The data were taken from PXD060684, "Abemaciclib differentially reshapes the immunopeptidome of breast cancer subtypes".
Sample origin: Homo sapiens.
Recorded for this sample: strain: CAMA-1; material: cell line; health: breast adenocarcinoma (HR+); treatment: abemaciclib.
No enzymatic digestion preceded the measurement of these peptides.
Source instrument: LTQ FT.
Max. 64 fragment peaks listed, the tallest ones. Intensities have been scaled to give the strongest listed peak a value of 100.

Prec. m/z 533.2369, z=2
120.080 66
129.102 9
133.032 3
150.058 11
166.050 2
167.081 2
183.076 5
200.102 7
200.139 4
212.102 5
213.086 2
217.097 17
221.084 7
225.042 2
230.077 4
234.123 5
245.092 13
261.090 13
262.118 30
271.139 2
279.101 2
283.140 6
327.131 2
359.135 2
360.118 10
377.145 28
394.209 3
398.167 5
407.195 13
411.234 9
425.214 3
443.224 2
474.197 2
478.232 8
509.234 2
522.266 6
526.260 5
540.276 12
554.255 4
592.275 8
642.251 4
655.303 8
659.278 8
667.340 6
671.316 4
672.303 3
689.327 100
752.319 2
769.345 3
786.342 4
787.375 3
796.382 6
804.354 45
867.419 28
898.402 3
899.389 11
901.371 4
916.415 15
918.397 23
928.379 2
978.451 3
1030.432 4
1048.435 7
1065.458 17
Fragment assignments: 150.058 y1, 279.101 y2, 407.195 y3, 478.232 y4, 592.275 y5, 689.327 y6, 804.354 y7, 918.397 y8, 262.118 b2, 377.145 b3, 474.197 b4, 659.278 b6, 787.375 b7, 916.415 b8, 261.090 y2-H2O, 671.316 y6-H2O, 672.303 y6-NH3, 786.342 y7-H2O, 901.371 y8-NH3, 245.092 b2-NH3, 359.135 b3-H2O, 360.118 b3-NH3, 642.251 b6-NH3, 898.402 b8-H2O, 899.389 b8-NH3, 234.123 a2, 1065.458 prec, 200.139 internal AK, 212.102 internal PN, 213.086 internal DP, 230.077 internal ND, 283.140 internal PNA, 327.131 internal NDP, 398.167 internal DPNA, 411.234 internal PNAK, 443.224 internal NAKE, 540.276 internal PNAKE, 120.080 F immonium
Candidates:
* FNDPNAKEM (99%)
Mods: none; Chemical formula: C45H68N12O16S; Theoretical neutral mass: 1064.4597 Da; Mass error: -0.4 ppm; Explained intensity: 78%; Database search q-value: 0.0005